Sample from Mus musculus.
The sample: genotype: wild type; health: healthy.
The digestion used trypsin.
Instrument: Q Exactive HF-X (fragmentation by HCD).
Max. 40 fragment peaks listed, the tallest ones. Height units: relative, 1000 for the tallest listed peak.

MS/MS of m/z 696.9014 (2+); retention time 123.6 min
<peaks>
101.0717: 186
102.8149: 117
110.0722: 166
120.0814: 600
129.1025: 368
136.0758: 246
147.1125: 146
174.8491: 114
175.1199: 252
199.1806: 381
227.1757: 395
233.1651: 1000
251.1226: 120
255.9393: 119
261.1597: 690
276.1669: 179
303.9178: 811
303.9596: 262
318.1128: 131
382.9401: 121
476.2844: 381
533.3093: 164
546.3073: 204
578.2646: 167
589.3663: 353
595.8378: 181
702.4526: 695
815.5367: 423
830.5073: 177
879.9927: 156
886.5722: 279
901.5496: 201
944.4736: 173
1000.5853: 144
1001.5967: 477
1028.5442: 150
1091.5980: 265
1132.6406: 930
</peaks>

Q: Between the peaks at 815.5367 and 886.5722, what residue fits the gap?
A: The step is 71.0355; alanine (A) has residue mass 71.0371 and matches it.

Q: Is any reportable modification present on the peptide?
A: No reportable modification.

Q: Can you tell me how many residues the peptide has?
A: The peptide is 12 residues long.

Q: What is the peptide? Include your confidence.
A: IFMDAILLSLTR
Assignment confidence: almost certain

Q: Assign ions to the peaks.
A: y1 175.1199; y2 276.1669; y4 476.2844; y5 589.3663; y6 702.4526; y7 815.5367; y8 886.5722; y9 1001.5967; y10 1132.6406; b2 261.1597; b5 578.2646; a2 233.1651; int(IL-CO) 199.1806; int(IL) 227.1757; int(MDA) 318.1128; F immonium 120.0814

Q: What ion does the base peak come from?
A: The peak at m/z 233.1651 is a2: the first 2 residues (IF), charge 1+, minus CO.